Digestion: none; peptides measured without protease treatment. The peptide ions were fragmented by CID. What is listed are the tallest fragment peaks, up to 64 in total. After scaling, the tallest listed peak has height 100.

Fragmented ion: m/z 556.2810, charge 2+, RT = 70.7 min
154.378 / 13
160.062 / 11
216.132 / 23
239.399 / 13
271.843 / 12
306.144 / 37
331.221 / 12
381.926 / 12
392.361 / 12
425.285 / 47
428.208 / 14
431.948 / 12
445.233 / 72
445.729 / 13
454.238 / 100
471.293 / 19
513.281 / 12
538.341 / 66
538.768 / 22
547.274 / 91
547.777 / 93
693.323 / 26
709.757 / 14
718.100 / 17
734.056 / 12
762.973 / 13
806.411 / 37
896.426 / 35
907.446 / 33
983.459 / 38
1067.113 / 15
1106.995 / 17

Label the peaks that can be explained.
216.132: b2 | 306.144: y2 | 428.208: b4 | 445.233: b9-H2O++ | 445.729: b9-NH3++ | 454.238: b9++ | 547.274: precursor-H2O++ | 547.777: precursor-NH3++ | 693.323: b7 | 806.411: b8 | 896.426: y8 | 907.446: b9 | 983.459: y9

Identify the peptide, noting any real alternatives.
1. KSPDGAHLTW [0.99]

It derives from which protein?
Host cell factor 1 (HCFC1, P51610), residues 1901 to 1910.